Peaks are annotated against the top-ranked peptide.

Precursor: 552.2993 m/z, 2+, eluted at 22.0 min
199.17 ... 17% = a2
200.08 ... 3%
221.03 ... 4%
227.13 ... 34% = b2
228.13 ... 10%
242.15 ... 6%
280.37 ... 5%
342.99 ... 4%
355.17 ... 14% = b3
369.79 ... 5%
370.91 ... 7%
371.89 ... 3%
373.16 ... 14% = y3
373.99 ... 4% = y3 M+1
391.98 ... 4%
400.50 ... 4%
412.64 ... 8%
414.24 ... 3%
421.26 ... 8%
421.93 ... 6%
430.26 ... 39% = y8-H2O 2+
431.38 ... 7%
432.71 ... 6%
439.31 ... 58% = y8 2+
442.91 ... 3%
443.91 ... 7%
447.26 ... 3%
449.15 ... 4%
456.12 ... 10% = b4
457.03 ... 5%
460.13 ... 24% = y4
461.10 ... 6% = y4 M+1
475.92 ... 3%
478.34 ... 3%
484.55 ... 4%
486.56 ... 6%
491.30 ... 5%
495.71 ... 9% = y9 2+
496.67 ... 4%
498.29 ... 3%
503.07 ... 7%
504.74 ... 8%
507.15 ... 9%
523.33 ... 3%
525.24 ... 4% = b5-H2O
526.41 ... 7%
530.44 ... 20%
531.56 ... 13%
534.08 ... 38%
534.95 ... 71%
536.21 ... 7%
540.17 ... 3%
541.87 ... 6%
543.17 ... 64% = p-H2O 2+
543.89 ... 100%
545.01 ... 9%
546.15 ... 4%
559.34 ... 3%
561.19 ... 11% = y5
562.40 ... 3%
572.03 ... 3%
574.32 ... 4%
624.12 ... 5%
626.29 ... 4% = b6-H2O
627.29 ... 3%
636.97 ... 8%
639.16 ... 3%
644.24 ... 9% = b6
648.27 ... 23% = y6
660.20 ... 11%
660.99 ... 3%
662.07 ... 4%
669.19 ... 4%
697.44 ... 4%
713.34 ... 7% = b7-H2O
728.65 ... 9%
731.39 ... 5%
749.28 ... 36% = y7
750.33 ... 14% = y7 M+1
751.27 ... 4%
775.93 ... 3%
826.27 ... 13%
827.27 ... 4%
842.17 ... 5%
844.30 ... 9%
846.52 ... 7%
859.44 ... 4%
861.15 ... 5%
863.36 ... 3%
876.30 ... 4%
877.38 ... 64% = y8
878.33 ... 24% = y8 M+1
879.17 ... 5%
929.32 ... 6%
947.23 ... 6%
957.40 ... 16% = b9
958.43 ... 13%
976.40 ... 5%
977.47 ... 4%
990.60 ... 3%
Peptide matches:
1. LLQTSTSPEK: 99%
Monoisotopic mass: 1102.5870 Da
Precursor error: -2.7 ppm
Neutral mass: 1102.584 Da
Stretches of unproven order: P8-E9

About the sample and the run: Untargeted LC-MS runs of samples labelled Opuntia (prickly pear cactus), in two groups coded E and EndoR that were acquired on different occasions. Digestion: trypsin. The technique used to fragment the peptides was CID. Expect fragment mass errors of up to 0.5 m/z.